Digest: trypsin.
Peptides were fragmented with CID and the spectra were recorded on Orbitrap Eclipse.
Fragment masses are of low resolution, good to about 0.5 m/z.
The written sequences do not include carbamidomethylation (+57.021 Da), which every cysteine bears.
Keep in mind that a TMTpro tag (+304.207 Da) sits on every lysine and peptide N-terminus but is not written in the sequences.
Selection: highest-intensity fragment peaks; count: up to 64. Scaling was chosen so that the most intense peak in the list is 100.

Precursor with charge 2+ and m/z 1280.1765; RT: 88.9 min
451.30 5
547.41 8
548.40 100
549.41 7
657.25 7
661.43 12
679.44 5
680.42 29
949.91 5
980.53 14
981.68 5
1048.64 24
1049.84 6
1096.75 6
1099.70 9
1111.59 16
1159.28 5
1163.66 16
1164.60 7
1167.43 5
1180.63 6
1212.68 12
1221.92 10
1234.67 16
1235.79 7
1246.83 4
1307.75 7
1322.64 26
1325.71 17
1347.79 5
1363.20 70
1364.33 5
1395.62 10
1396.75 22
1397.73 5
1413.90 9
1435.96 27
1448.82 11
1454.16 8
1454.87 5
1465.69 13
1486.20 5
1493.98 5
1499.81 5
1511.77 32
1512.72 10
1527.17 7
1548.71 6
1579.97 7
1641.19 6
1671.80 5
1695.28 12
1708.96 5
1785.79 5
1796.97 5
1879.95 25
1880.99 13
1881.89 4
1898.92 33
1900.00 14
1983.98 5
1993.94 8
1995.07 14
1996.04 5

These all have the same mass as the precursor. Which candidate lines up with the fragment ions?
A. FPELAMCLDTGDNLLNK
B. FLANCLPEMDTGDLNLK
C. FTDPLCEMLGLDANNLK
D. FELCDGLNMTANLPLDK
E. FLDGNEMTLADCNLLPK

E fits best. b and y ions with a match: 4 for A, 4 for B, 4 for C, 5 for D and 22 for E.

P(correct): 99%
Assigned peaks:
  548.40 y2
  1898.92 b14
  1511.77 b11
  680.42 b3
  1879.95 y14
  1048.64 y6
  1396.75 b10
  1325.71 b9
  1111.59 b7
  1163.66 y7
  1234.67 y8
  980.53 b6
  1900.00 b14 13C
  1995.07 y15
  1880.99 y14 13C
  661.43 y3
  1212.68 b8
  1448.82 y10
  1512.72 b11 13C
  1993.94 b15-H2O
  547.41 b2-H2O
  1235.79 y8 13C
  1579.97 y11
  1307.75 b9-H2O
  1164.60 y7 13C
  549.41 y2 13C
  1049.84 y6 13C
  1671.80 b12
  1708.96 y12
  1347.79 y9
  451.30 y1
  1785.79 b13
  1983.98 a15
  981.68 b6 13C
  1996.04 y15 13C
  1397.73 b10 13C